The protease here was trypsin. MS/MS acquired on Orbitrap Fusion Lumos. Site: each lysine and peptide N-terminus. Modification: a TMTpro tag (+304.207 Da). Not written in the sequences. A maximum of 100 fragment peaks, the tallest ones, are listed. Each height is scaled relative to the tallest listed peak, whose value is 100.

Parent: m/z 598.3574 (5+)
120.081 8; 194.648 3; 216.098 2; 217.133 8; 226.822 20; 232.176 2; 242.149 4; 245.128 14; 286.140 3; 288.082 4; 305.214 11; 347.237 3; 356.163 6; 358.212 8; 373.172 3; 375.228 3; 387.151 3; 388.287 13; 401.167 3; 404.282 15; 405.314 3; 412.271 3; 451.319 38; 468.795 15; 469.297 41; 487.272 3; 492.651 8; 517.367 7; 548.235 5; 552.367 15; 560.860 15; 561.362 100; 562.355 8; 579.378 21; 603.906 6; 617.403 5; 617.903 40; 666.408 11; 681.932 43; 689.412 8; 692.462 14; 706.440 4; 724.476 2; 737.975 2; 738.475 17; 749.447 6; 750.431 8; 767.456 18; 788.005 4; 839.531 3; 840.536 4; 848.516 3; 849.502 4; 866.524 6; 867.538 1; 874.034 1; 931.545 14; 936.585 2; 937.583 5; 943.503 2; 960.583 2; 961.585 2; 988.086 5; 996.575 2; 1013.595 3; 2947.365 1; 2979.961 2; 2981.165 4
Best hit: VLGDKIQLVGDDLFVTNTK
ID confidence: almost certain
Other possibilities: none close
Modifications: only the fixed ones
Precursor mass error: -0.6 ppm
Explained intensity: 61%
Bond coverage: 16 of 18
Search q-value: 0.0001
Order not shown by the fragments: G3-D4, G10-D11
Ion assignments: {"120.081": "immonium F", "216.098": "TN internal", "242.149": "IQ internal", "286.140": "LGD internal", "288.082": "GDD internal", "305.214": "tag ion", "375.228": "y(4)-H2O^2", "387.151": "VGDD internal", "401.167": "GDDL internal", "404.282": "b(1)", "451.319": "y(1)", "517.367": "b(2)", "552.367": "y(2)", "561.362": "b(5)^2", "617.903": "b(6)^2", "666.408": "y(3)", "681.932": "b(7)^2", "689.412": "b(4)", "738.475": "b(8)^2", "749.447": "y(4)-H2O", "750.431": "y(4)-NH3", "767.456": "y(4)", "788.005": "b(9)^2", "848.516": "y(5)-H2O", "849.502": "y(5)-NH3", "866.524": "y(5)", "874.034": "b(11)^2", "931.545": "b(12)^2", "988.086": "b(13)^2", "996.575": "y(6)-NH3", "1013.595": "y(6)"}